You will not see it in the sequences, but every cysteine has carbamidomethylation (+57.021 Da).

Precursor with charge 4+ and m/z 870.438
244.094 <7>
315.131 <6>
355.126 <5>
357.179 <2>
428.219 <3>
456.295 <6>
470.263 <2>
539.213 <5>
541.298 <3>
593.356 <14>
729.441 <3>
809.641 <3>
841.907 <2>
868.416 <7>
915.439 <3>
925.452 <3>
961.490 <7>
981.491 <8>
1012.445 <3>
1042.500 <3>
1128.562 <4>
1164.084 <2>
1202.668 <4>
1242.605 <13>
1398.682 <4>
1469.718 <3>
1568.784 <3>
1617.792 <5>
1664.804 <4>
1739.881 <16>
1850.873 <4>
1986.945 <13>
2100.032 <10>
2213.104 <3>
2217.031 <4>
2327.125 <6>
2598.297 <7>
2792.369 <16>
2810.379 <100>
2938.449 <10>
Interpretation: LLQDAGAPDGTLNIIHGQHDAVNFICDHPAIR, probability 99%
Mods: only the fixed ones
Chemical formula: C151H236N46O47S
Monoisotopic mass: 3477.7212 Da
Bonds covered: 16 of 31
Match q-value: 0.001
Source protein: Methylmalonate-semialdehyde/malonate-semialdehyde dehydrogenase [acylating], mitochondrial (aldh6a1, Q6DHT4)
Residues: 214-245
Protein's organism: Danio rerio
Identified fragments: 456.30 = y4 | 593.36 = y5 | 868.42 = y7 | 981.49 = y8 | 1128.56 = y9 | 1242.61 = y10 | 1664.80 = y14 | 925.45 = y16^2 | 1986.95 = y17 | 2100.03 = y18 | 2213.10 = y19 | 2327.13 = y20 | 1164.08 = y20^2 | 2598.30 = y23 | 2810.38 = y25 | 2938.45 = y27 | 1469.72 = y27^2 | 470.26 = b4 | 541.30 = b5 | 2792.37 = y25-18 | 1617.79 = y30-18^2 | 1739.88 = precursor^2 | 244.09 = internal-QD | 315.13 = internal-QDA | 357.18 = internal-LQD | 428.22 = internal-LQDA

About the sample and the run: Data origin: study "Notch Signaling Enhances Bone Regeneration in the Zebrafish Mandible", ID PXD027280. The specimen is from Danio rerio. Experimental condition: material: regenerating mandible tissue. Proteins were digested with trypsin. Measurements were performed with Q Exactive HF as the instrument. Where isotope peaks gave a fragment's charge, it was converted to its singly charged m/z.